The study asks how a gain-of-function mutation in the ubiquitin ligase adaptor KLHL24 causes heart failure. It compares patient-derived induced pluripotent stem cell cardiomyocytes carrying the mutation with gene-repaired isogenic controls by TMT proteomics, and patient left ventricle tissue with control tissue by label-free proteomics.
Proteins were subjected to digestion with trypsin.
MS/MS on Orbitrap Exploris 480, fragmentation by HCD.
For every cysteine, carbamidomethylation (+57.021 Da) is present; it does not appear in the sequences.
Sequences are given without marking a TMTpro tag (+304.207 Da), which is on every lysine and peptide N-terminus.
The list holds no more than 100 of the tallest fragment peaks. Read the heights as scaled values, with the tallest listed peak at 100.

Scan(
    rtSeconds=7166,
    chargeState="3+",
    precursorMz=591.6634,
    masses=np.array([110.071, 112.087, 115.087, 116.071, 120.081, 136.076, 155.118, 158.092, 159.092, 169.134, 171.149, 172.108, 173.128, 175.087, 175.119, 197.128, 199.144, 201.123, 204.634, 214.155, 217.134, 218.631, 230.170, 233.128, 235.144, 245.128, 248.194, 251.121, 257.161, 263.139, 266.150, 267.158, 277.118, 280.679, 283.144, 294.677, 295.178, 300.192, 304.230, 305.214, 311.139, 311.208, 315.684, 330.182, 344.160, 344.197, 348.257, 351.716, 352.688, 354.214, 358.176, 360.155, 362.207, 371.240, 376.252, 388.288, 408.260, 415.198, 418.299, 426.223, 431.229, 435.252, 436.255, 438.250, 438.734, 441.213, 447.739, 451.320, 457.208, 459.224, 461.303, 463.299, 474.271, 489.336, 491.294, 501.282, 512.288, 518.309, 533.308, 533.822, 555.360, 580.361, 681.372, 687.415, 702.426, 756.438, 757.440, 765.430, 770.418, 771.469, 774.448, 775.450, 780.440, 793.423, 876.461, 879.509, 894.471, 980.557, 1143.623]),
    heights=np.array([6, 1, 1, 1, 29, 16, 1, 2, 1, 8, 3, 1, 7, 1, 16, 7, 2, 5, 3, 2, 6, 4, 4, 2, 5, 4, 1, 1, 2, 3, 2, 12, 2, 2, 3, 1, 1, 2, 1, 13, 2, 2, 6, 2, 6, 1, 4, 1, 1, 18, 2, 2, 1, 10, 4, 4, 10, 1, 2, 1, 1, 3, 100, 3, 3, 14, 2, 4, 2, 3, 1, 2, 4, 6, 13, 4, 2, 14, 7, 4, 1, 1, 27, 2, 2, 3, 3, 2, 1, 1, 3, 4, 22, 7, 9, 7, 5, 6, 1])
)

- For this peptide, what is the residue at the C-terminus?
  Arginine, R.

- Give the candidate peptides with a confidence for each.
  MPPYTVVYFPVR
Confidence: confident
Not ruled out: none

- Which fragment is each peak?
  {"175.12": "y1 +R", "371.24": "y3 +PV", "518.31": "y4 +F", "681.37": "y5 +Y", "780.44": "y6 +V", "879.51": "y7 +V", "980.56": "y8 +T", "1143.62": "y9 +Y", "436.26": "b1 +M", "533.31": "b2 +P", "793.42": "b4 +PY", "894.47": "b5 +T", "158.09": "y1-NH3", "257.16": "y2-NH3", "354.21": "y3-NH3", "501.28": "y4-NH3", "876.46": "b5-H2O", "408.26": "a1", "765.43": "a4", "169.13": "internal-PV-CO", "171.15": "internal-VV-CO", "173.13": "internal-TV-CO", "197.13": "internal-PV", "199.14": "internal-VV", "201.12": "internal-TV", "217.13": "internal-FP-CO", "235.14": "internal-VY-CO", "245.13": "internal-FP", "263.14": "internal-VY", "283.14": "internal-YF-CO", "300.19": "internal-TVV", "311.14": "internal-YF", "344.20": "internal-FPV", "358.18": "internal-PPY", "362.21": "internal-VVY", "459.22": "internal-PPYT", "112.09": "imm R-NH3", "120.08": "imm F", "136.08": "imm Y", "305.21": "tag ion"}